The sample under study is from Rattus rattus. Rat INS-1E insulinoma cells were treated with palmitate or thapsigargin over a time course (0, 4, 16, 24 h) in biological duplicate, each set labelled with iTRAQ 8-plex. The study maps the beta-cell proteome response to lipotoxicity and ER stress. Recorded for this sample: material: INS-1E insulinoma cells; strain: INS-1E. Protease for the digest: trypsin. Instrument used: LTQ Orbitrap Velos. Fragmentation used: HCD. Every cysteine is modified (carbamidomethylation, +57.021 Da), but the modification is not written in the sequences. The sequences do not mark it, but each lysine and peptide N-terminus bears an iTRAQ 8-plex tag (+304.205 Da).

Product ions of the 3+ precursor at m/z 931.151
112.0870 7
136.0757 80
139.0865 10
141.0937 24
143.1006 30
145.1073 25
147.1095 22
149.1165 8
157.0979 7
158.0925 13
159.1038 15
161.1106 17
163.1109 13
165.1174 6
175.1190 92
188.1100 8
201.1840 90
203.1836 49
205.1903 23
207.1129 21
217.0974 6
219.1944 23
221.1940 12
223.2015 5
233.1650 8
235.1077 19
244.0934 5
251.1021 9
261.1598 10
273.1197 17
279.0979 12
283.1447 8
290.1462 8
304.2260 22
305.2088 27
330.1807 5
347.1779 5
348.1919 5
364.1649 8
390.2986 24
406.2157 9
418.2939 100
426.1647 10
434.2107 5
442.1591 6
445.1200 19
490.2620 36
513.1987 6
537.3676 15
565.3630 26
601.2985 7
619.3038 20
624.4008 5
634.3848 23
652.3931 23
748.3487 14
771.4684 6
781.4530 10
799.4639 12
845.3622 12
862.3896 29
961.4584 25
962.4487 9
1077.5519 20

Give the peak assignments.
175.1190 (y(1)), 290.1462 (y(2)), 490.2620 (y(4)), 619.3038 (y(5)), 748.3487 (y(6)), 862.3896 (y(7)), 961.4584 (y(8)), 418.2939 (b(1)), 565.3630 (b(2)), 652.3931 (b(3)), 799.4639 (b(4)), 1077.5519 (b(6)), 158.0925 (y(1)-NH3), 273.1197 (y(2)-NH3), 601.2985 (y(5)-H2O), 845.3622 (y(7)-NH3), 634.3848 (b(3)-H2O), 781.4530 (b(4)-H2O), 390.2986 (a(1)), 537.3676 (a(2)), 624.4008 (a(3)), 771.4684 (a(4)), 207.1129 (internal FS-CO), 217.0974 (internal FS-H2O), 235.1077 (internal FS), 244.0934 (internal NE), 251.1021 (internal YD-CO), 279.0979 (internal YD), 426.1647 (internal FYD), 442.1591 (internal YDY), 513.1987 (internal SFYD), 112.0870 (imm(R-NH3)), 136.0757 (imm(Y)), 305.2088 (whole tag), 962.4487 (y(8) 13C)

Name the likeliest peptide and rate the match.
LFSFYDYASKVNEESLDR - near certain

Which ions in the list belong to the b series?
b1, b2, b3, b4 and b6.

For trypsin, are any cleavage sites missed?
The enzyme failed to cut after K10, giving a count of 1.